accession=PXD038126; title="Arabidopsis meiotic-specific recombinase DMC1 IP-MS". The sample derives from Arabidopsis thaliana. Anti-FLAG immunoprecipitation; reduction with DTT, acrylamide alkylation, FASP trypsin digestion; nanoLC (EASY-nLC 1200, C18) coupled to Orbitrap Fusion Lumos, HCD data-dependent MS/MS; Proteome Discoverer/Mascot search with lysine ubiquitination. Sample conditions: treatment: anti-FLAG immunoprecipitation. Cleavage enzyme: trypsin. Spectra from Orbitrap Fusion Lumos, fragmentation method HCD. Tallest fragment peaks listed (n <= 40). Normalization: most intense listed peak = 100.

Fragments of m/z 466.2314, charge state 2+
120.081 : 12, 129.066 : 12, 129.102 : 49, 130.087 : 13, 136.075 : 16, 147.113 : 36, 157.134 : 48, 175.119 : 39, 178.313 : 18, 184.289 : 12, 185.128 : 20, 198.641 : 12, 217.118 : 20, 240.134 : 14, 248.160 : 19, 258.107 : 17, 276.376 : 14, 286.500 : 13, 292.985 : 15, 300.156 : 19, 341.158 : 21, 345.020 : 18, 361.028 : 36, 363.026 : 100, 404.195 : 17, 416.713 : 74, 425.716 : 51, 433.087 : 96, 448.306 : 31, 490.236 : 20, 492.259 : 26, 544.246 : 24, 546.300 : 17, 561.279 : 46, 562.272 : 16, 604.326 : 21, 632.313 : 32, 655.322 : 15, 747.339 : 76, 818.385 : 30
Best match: LADAASNNR, probability 99%
Modified residues: none | Elemental formula: C36H62N14O15 | Precursor mass error: -3.9 ppm | Share of listed intensity explained: 31% | Cleavages seen: 6 of 8 | Measured neutral mass: 930.448 Da
Fragment annotation:
y1: 175.12
y4: 490.24
y5: 561.28
y6: 632.31
y7: 747.34
y8: 818.39
b2: 185.13
b3: 300.16
y5-NH3: 544.25
a2: 157.13
internal ADA: 258.11